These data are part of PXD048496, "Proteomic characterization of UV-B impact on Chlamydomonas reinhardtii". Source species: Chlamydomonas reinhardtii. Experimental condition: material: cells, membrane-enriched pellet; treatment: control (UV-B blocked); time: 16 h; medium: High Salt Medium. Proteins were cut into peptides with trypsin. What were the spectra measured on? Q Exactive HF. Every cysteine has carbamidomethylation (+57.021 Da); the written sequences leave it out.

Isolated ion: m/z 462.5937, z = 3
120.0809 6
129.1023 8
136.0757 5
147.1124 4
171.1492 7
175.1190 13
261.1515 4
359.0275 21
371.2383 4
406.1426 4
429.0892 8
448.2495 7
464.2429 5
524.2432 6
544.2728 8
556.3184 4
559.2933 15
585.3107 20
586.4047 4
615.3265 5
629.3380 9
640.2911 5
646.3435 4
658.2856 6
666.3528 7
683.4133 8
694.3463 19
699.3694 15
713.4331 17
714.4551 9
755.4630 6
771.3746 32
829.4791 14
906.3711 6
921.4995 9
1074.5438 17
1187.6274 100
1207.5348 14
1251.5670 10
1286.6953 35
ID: VVLFRPDQNAAR
Chance of being right: 99%
Modified residues: none
Calculated mass: 1384.7575 Da
Intensity explained: 50%
Cleavages seen: 7 of 11
From protein: Branched-chain-amino-acid aminotransferase (CHLRE_05g245900v5, A0A2K3DS60)
Position in protein: 127-138
Protein's organism: Chlamydomonas reinhardtii
Peak labels: 1187.6274 [y10]; 1286.6953 [y11]; 771.3746 [y7]; 585.3107 [y10-H2O++]; 1074.5438 [y9]; 559.2933 [y5]; 175.1190 [y1]; 171.1492 [a2]; 120.0809 [immonium F]; 464.2429 [y8++]